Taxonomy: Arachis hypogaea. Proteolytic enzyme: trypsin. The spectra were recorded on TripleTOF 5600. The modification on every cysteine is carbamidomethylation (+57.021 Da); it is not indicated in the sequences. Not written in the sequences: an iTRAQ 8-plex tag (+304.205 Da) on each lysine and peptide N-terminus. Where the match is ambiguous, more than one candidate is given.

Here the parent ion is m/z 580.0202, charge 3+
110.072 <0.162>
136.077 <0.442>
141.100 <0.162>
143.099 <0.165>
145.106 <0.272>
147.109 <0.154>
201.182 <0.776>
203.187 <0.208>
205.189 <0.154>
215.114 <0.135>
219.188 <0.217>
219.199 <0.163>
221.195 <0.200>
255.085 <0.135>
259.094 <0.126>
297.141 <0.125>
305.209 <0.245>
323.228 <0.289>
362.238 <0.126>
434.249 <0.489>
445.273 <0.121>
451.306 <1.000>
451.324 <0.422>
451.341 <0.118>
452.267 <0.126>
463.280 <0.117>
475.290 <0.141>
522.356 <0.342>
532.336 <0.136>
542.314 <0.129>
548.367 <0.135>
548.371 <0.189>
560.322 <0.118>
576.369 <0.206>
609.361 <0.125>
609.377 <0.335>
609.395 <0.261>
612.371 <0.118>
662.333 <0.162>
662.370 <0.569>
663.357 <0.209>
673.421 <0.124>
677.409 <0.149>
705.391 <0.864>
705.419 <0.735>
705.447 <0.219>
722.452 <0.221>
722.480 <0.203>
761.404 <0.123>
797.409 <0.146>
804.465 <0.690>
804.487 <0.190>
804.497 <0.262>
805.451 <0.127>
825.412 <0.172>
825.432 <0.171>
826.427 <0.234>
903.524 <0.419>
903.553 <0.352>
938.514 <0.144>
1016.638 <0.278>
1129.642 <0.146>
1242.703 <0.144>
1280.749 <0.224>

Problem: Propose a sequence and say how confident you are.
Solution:
#1 GTLEVVLISAK: 0.99

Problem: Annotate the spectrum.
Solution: b4 = 705.419, y1 = 451.324, b6 = 903.553, y2 = 522.356, b7 = 1016.638, y3 = 609.395, y4-NH3 = 705.447, b3 = 576.369, y4 = 722.480, b5 = 804.487, a3 = 548.371, b1 = 362.238, b2-H2O = 445.273, b2 = 463.280

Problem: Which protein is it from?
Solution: C2 domain-containing protein (Ahy_B02g058041, A0A445ADP2), residues 4 to 14.

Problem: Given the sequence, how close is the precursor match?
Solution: The m/z calculates to 580.0360, so the error is -27.2 ppm.